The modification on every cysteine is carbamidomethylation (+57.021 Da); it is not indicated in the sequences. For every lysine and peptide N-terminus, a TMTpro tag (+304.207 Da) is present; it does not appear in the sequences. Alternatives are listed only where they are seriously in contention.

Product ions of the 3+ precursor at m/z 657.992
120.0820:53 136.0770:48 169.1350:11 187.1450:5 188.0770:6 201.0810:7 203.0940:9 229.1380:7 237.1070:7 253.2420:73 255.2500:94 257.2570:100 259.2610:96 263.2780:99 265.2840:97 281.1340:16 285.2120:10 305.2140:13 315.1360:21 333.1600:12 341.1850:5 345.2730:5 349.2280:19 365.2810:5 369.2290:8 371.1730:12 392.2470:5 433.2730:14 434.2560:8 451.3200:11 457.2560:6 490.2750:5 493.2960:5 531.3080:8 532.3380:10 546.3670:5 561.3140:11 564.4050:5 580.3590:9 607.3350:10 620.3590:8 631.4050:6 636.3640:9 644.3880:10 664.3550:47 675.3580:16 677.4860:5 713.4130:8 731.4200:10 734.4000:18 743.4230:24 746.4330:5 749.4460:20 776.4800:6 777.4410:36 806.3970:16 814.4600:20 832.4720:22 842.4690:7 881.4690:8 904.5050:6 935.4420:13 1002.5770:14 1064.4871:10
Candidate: STGGGLMEEMNAMLAR [good]
PTMs: only the fixed ones
Molecular formula: C74[13C]7H139N21[15N]2O27S3
Monoisotopic mass: 1970.9548 Da
Explained intensity: 17%
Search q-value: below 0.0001
Stretches of unproven order: M13-R16
Ion assignments: 305.2140 is intact tag, 392.2470 is b(1), 490.2750 is y(4), 493.2960 is b(2), 561.3140 is y(5), 607.3350 is b(4), 636.3640 is a(5), 664.3550 is b(5), 675.3580 is y(6), 749.4460 is a(6), 777.4410 is b(6), 806.3970 is y(7), 935.4420 is y(8), 1064.4871 is y(9)

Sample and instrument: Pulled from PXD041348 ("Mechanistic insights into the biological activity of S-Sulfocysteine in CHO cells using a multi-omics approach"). The analysed material came from Cricetulus griseus. Conditions of this sample: run type: fraction series; strain: CHO-K1 GS; material: cells; extract: tryptic peptides, high pH reversed-phase fraction; fraction: fraction 3. Proteins were cut into peptides with trypsin. The mass spectrometer used for acquisition was timsTOF Pro.